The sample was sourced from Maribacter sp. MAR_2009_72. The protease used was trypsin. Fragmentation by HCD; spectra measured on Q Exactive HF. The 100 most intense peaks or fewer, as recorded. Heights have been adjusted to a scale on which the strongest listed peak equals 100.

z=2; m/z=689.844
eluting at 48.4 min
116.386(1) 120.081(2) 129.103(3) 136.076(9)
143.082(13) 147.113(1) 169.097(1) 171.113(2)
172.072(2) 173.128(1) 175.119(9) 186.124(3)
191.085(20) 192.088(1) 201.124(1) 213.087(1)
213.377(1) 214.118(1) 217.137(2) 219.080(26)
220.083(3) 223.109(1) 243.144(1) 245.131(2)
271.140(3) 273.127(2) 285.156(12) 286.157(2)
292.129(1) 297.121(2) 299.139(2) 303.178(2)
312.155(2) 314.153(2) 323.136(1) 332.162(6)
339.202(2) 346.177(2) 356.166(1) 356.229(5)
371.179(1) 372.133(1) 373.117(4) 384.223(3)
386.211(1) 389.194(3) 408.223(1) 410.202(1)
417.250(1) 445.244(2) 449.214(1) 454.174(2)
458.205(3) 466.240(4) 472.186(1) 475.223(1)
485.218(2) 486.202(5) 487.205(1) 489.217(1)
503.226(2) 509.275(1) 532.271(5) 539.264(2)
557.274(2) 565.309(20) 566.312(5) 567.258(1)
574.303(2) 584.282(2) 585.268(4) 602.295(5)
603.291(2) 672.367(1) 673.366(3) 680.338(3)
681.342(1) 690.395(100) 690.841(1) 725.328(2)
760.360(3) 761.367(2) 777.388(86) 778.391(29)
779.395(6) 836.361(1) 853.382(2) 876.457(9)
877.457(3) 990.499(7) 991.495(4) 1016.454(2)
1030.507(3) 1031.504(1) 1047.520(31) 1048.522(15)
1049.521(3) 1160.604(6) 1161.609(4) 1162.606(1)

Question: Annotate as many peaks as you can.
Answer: 175.119 y1 +R, 303.178 y2 +Q, 466.240 y3 +Y, 565.309 y4 +V, 680.338 y5 +D, 777.388 y6 +P, 389.194 y6++, 876.457 y7 +V, 990.499 y8 +N, 1047.520 y9 +G, 1160.604 y10 +I, 219.080 b2 +SM, 332.162 b3 +I, 503.226 b5 +GN, 602.295 b6 +V, 449.214 y3-NH3, 760.360 y6-NH3, 314.153 b3-H2O, 371.179 b4-H2O, 485.218 b5-H2O, 486.202 b5-NH3, 584.282 b6-H2O, 585.268 b6-NH3, 191.085 a2, 574.303 a6, 171.113 internal IG, 172.072 internal GN, 186.124 internal NV-CO, 213.087 internal PD, 214.118 internal NV, 217.137 internal MI-CO, 245.131 internal MI, 271.140 internal GNV, 285.156 internal IGN, 292.129 internal YQ, 312.155 internal VPD, 384.223 internal IGNV, 136.076 imm. Y, 192.088 a2 isotope, 220.083 b2 isotope, 286.157 internal IGN isotope, 487.205 b5-NH3 isotope, 566.312 y4 isotope, 681.342 y5 isotope, 761.367 y6-NH3 isotope, 778.391 y6 isotope, 779.395 y6 2nd isotope, 877.457 y7 isotope, 991.495 y8 isotope, 1048.522 y9 isotope, 1049.521 y9 2nd isotope, 1161.609 y10 isotope, 1162.606 y10 2nd isotope

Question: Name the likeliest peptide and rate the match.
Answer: SMIGNVPDVYQR, almost certain
Probably mixed in: LSYYQADMNFK, 2+, precursor 690.32. Ions: 147.113 y1, 201.124 b2, 408.223 y3, 539.264 y4, 725.328 y6, 853.382 y7, 1016.454 y8